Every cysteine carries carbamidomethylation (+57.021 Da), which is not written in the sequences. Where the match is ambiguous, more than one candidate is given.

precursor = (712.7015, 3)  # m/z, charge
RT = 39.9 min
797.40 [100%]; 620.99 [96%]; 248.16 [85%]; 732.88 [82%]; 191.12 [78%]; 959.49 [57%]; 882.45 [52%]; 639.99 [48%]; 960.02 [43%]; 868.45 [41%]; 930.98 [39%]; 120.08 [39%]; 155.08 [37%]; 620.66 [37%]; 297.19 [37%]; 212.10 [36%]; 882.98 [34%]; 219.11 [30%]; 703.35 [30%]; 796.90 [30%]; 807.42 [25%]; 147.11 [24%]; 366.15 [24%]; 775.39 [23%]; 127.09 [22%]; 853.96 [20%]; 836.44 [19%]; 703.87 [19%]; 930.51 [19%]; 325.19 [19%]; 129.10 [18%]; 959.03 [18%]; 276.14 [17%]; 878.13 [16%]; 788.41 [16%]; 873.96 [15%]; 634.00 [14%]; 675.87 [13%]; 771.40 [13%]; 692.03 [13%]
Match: AFGPGLQ[+0.9840]GGSAGSPARFTIDTK, leaning, 75% or AFGPGLQGGSAGSPARFTIDTK with an M+1 precursor, doubtful, 15%
Deamidation and a 13C precursor both add about 1 Da.
Taxon: Homo sapiens
Observed mass: 2135.083 Da
Identified fragments for the first candidate: imm. F = 120.08; internal GP-CO = 127.09; y1-H2O = 129.10; y1 = 147.11; internal GP = 155.08; a2 = 191.12; internal GPG = 212.10; b2 = 219.11; y2 = 248.16; b3 = 276.14; internal GPGL = 325.19; y19+++ = 620.99; y20+++ = 639.99; y15++ = 732.88; y16++ = 797.40; y18++ = 882.45; y19++ = 930.98; y20++ = 959.49

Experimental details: Sample source (organism): Homo sapiens. Enzyme: trypsin. Peptide fragmentation: HCD.